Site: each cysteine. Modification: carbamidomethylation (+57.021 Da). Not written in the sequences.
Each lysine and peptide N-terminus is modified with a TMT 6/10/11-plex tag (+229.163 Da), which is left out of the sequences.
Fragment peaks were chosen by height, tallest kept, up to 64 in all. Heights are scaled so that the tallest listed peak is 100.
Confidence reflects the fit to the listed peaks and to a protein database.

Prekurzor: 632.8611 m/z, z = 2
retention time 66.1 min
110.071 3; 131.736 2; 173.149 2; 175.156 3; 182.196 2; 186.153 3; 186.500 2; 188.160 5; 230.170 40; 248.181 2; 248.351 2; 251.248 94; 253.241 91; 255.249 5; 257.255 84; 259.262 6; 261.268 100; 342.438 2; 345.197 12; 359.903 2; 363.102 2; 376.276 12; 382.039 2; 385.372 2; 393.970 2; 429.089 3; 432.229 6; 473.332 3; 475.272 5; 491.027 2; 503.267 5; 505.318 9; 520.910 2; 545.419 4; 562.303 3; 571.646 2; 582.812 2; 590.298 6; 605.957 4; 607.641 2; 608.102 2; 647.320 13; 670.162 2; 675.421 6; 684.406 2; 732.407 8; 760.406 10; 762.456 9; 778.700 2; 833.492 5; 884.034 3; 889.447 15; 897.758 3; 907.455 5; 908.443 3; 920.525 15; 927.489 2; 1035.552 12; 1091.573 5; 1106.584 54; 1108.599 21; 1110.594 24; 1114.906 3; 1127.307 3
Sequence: DSASGLEK
Confidence in the match: very high
Alternative assignments: none in contention
Molecular formula: C48[13C]8H95N11[15N]2O19 | Precursor error: +0.0 ppm | Intensity explained: 23% | Backbone bonds with an ion: 7 of 7 | Species: Mytilus galloprovincialis | Neutral mass: 1263.708 Da | Residues whose order the peaks leave open: none
Peak identities: 230.170 whole tag; 345.197 b1; 376.276 y1; 432.229 b2; 475.272 a3; 503.267 b3; 505.318 y2; 562.303 a4; 590.298 b4; 647.320 b5; 675.421 y4; 732.407 a6; 760.406 b6; 762.456 y5; 833.492 y6; 889.447 b7; 920.525 y7

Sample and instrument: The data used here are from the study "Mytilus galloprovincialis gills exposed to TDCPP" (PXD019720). The sample was taken from Mytilus galloprovincialis. Sample details: run type: fraction series; material: gills; mixed conditions: control, solvent control (acetone) and TDCPP 10 µg/L at 7 and 28 days; extract: high pH reversed-phase peptide fraction; fraction: fraction 3. The proteins were cleaved with trypsin. The instrument was LTQ Orbitrap Elite.